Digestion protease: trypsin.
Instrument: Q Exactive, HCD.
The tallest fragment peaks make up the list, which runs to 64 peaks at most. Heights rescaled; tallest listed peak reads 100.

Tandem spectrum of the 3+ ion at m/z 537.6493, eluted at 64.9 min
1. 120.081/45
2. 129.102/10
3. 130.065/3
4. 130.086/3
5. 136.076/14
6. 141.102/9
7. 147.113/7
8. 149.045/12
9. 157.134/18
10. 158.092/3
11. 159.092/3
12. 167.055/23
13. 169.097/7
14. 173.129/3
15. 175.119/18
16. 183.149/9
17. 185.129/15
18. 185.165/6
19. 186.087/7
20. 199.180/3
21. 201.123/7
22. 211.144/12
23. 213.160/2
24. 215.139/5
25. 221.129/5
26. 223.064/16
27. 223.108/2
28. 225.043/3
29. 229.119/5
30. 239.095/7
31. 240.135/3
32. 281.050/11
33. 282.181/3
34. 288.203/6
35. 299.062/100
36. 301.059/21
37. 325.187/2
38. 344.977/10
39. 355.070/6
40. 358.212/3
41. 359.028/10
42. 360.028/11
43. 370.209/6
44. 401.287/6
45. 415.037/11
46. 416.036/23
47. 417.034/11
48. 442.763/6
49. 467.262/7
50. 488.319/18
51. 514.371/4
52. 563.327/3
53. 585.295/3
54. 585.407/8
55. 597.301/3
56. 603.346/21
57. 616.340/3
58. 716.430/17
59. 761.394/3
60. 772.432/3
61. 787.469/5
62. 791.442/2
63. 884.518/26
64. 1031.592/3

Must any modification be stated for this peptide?
No, none to report.

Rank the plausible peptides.
* AIANPLFPALDSLLR, probability 0.99

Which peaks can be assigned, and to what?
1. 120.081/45 imm F
2. 129.102/10 none
3. 130.065/3 none
4. 130.086/3 none
5. 136.076/14 none
6. 141.102/9 none
7. 147.113/7 none
8. 149.045/12 none
9. 157.134/18 a2
10. 158.092/3 y1-NH3
11. 159.092/3 none
12. 167.055/23 none
13. 169.097/7 none
14. 173.129/3 none
15. 175.119/18 y1
16. 183.149/9 none
17. 185.129/15 b2
18. 185.165/6 none
19. 186.087/7 none
20. 199.180/3 none
21. 201.123/7 none
22. 211.144/12 none
23. 213.160/2 none
24. 215.139/5 none
25. 221.129/5 none
26. 223.064/16 none
27. 223.108/2 none
28. 225.043/3 none
29. 229.119/5 none
30. 239.095/7 none
31. 240.135/3 none
32. 281.050/11 none
33. 282.181/3 int(PAL)
34. 288.203/6 y2
35. 299.062/100 none
36. 301.059/21 none
37. 325.187/2 int(NPL)
38. 344.977/10 none
39. 355.070/6 none
40. 358.212/3 int(PLF)
41. 359.028/10 none
42. 360.028/11 none
43. 370.209/6 b4
44. 401.287/6 y3
45. 415.037/11 none
46. 416.036/23 none
47. 417.034/11 none
48. 442.763/6 y8 2+
49. 467.262/7 b5
50. 488.319/18 y4
51. 514.371/4 none
52. 563.327/3 none
53. 585.295/3 none
54. 585.407/8 none
55. 597.301/3 none
56. 603.346/21 y5
57. 616.340/3 none
58. 716.430/17 y6
59. 761.394/3 none
60. 772.432/3 none
61. 787.469/5 y7
62. 791.442/2 none
63. 884.518/26 y8
64. 1031.592/3 y9